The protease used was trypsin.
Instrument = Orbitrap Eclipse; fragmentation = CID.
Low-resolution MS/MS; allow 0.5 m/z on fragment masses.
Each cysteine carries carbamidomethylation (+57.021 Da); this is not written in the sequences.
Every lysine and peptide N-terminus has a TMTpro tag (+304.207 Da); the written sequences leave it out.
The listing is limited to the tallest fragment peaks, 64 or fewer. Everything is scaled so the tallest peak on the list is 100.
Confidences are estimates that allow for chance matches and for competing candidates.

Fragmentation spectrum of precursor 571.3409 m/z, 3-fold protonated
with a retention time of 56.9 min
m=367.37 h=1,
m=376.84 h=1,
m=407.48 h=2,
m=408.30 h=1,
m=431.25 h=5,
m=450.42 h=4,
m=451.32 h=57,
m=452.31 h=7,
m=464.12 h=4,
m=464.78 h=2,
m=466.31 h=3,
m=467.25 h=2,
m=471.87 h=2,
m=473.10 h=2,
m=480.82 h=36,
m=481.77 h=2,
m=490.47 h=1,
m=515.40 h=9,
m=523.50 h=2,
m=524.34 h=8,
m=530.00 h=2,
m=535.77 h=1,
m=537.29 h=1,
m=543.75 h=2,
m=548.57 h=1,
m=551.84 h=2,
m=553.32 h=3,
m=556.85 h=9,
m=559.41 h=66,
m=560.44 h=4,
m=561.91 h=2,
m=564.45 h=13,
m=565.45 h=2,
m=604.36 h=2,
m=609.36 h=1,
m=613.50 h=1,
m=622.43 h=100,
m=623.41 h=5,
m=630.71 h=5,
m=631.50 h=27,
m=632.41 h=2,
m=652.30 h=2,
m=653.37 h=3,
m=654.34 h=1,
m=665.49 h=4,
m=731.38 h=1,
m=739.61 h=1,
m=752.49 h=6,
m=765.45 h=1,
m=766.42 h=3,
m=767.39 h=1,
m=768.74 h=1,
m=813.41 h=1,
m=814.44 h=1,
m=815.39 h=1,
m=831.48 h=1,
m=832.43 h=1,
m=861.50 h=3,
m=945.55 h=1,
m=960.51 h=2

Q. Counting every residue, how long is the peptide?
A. It contains 10 residues.

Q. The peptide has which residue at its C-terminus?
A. Lysine, written K.

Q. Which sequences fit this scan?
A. GLEEQVSTLK
Posterior probability: 0.99

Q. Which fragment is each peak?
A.
  451.32 y1
  564.45 y2
  665.49 y3
  752.49 y4
  861.50 b5
  431.25 b5++
  960.51 b6
  480.82 b6++
  524.34 b7++
  631.50 b9++
  515.40 b7-H2O++
  622.43 b9-H2O++
  452.31 y1 iso1
  565.45 y2 iso1

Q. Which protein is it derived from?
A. Rootletin (CROCC, Q5TZA2), residues 1985 to 1994.

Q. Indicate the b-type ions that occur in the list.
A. b5, b6, b7 and b9.

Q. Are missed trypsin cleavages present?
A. Zero.

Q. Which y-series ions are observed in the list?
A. y1, y2, y3 and y4.